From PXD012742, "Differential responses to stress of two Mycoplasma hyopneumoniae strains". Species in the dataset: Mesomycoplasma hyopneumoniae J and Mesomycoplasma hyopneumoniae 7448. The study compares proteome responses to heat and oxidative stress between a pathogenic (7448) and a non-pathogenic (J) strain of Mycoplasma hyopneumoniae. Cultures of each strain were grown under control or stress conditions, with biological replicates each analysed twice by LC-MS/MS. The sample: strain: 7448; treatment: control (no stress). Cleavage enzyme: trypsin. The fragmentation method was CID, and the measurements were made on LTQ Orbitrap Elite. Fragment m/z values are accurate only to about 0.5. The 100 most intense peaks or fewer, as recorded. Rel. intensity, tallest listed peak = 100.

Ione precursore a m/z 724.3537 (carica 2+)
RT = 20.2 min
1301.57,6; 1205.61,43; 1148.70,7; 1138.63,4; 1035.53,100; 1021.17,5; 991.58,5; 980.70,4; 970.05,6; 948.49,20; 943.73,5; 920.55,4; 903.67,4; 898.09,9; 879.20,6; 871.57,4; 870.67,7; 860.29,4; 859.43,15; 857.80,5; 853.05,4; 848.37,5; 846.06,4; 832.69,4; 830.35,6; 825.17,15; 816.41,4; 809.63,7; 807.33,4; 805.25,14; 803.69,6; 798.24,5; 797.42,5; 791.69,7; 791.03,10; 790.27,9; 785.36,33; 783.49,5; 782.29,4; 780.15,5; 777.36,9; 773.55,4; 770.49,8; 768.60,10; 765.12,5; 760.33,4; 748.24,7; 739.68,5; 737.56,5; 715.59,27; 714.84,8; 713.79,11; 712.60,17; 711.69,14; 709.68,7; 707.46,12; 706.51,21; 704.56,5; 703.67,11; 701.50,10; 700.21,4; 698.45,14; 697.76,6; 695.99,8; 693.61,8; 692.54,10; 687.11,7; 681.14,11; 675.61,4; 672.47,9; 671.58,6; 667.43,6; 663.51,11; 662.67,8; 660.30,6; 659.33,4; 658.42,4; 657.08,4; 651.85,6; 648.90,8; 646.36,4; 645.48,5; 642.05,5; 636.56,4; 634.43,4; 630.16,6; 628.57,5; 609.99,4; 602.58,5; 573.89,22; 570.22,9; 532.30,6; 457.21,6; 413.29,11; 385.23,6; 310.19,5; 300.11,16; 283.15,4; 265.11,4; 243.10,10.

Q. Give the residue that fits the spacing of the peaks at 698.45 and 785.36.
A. Spacing 86.91 -> serine (S), residue mass 87.03.

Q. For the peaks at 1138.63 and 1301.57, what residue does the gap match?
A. They sit 162.94 apart, and that matches tyrosine (Y) (residue mass 163.06).

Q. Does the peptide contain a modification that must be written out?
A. Yes, it is modified: oxidation on M10.

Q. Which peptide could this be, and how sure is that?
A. NQGISYSQLM[Oxidation]YK, high

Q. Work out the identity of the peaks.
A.
243.10 → b2
283.15 → b3-NH3
300.11 → b3
310.19 → y2
385.23 → a4
413.29 → b4
457.21 → y3
570.22 → y4
698.45 → y5
715.59 → parent-H2O++
785.36 → y6
948.49 → y7
991.58 → b9
1035.53 → y8
1138.63 → b10
1205.61 → y10
1301.57 → b11

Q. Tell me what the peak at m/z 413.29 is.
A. mz=413.29; ion=b4; description=the first 4 residues (NQGI), charge 1+

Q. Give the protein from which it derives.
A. Large ribosomal subunit protein bL20 (rplT, Q4A8P1, Mesomycoplasma hyopneumoniae), residues 70 to 81.

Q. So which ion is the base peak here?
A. For m/z 1035.53, the assignment is y8: the last 8 residues (SYSQLMYK), charge 1+.

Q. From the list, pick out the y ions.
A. y2, y3, y4, y5, y6, y7, y8 and y10.